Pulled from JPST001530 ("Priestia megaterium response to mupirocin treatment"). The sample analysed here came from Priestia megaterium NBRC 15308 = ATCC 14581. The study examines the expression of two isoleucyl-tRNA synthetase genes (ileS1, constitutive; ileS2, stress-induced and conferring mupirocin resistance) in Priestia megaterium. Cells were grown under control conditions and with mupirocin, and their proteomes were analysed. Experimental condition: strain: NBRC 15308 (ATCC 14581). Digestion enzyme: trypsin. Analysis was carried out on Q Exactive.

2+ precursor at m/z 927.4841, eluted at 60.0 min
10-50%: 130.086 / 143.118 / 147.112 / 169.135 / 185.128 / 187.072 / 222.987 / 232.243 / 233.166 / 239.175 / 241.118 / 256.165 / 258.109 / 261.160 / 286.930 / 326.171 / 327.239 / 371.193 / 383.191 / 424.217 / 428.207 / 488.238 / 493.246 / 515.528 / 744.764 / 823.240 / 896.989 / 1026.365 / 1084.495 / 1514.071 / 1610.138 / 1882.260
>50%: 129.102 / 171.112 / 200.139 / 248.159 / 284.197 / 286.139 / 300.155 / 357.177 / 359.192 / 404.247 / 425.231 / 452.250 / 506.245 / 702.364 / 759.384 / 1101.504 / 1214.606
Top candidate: VALADAVINNNGPVEETK 0.99
Formula: C79H132N22O29; Theoretical neutral mass: 1852.9531 Da; Cleavages seen: 9 of 17; Measured neutral mass: 1852.954 Da; Residues whose order the peaks leave open: V1-A2, A4-V7, P13-V14
Matched peaks: y1+ = 147.112, y2+ = 248.159, y4+ = 506.245, y6+ = 702.364, y7+ = 759.384, y10+ = 1101.504, y11+ = 1214.606, b2+ = 171.112, b3+ = 284.197, y1-H2O+ = 129.102, y1-NH3+ = 130.086, y3-H2O+ = 359.192, y4-H2O+ = 488.238, y10-NH3+ = 1084.495, b5-H2O+ = 452.250, a2+ = 143.118, internal-AL = 185.128, internal-AD = 187.072, internal-ALA = 256.165, internal-ADA = 258.109, internal-DAV = 286.139, internal-LAD = 300.155, internal-PVE = 326.171, internal-ADAV = 357.177, internal-ALAD = 371.193, internal-GPVE = 383.191